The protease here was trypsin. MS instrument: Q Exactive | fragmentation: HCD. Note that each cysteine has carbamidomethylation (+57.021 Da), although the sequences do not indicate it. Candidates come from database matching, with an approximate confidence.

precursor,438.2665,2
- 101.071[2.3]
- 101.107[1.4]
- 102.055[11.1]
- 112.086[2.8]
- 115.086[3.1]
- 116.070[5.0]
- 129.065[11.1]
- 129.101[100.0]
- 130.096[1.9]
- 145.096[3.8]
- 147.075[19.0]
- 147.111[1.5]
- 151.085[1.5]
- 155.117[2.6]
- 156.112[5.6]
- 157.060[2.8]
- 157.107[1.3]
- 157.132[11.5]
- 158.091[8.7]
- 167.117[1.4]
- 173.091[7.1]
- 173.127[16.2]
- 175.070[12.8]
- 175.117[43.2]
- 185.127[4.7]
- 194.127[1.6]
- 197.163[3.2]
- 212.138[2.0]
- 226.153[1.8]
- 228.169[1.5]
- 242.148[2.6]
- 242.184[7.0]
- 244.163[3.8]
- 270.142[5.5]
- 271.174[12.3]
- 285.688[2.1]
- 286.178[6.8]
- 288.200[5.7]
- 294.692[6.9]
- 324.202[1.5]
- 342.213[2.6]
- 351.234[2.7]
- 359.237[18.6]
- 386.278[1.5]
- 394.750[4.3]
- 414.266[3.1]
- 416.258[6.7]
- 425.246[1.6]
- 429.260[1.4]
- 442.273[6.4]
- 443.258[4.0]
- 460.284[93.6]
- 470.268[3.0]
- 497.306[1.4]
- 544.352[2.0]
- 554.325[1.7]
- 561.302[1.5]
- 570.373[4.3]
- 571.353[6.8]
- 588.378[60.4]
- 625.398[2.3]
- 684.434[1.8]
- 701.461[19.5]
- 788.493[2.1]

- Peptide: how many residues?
  A total of 8 residues.

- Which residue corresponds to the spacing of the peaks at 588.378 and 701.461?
  Observed 113.083, residue mass 113.084, matched to leucine or isoleucine (L/I).

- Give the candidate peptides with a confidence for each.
  #1 SSLKTAIR: 0.99

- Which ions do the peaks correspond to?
  101.107 (imm K), 112.086 (imm R-NH3), 145.096 (TA-CO internal), 147.075 (a2), 157.060 (b2-H2O), 157.107 (y1-H2O), 157.132 (AI-CO internal), 158.091 (y1-NH3), 173.091 (TA internal), 175.070 (b2), 175.117 (y1), 185.127 (AI internal), 242.184 (LK internal), 270.142 (b3-H2O), 271.174 (y2-NH3), 285.688 (y5-H2O^2+), 286.178 (y5-NH3^2+), 288.200 (y2), 294.692 (y5^2+), 342.213 (y3-NH3), 351.234 (y6^2+), 359.237 (y3), 394.750 (y7^2+), 414.266 (LKTA internal), 429.260 (precursor-H2O^2+), 442.273 (y4-H2O), 443.258 (y4-NH3), 460.284 (y4), 570.373 (y5-H2O), 571.353 (y5-NH3), 588.378 (y5), 684.434 (y6-NH3), 701.461 (y6), 788.493 (y7)

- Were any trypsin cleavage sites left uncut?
  1, C-terminal to K4.

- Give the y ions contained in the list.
  y1, y2, y3, y4, y5, y6 and y7.